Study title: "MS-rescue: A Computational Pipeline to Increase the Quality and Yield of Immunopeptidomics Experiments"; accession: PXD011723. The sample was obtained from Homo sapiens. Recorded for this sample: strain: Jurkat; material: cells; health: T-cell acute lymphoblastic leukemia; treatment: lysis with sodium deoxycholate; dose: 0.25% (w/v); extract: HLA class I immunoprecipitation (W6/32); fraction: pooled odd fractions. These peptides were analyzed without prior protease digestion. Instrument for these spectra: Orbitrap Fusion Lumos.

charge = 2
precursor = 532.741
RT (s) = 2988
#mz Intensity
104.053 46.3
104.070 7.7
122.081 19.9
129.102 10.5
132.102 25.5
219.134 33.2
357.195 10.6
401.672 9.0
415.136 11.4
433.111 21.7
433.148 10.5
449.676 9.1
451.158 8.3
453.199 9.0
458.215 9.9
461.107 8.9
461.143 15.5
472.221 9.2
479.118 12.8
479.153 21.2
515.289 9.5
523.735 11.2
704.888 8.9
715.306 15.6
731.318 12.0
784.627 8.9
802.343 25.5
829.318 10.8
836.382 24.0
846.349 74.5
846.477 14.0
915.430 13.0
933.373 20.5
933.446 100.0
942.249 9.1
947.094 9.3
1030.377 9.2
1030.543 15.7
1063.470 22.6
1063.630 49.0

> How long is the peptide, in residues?
9 residues.

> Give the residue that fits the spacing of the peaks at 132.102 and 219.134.
Difference 87.032, in line with serine (S) (residue mass 87.032).

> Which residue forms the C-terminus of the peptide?
Residue: leucine or isoleucine (L/I).

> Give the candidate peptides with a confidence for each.
MPKMDQDSL (very high, 99%)

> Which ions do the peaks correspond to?
104.053 = immonium M, 132.102 = y1, 219.134 = y2, 357.195 = b3, 458.215 = y8-18^2, 472.221 = int PKMD, 523.735 = parent-18^2, 715.306 = int PKMDQD, 731.318 = b6, 829.318 = b7-17, 836.382 = y7, 846.349 = b7, 915.430 = y8-18, 933.373 = b8

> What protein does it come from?
Squalene synthase (FDFT1, P37268), residues 28 to 36.

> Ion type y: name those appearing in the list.
y1, y2 and y7.

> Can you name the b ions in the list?
b3, b6, b7 and b8.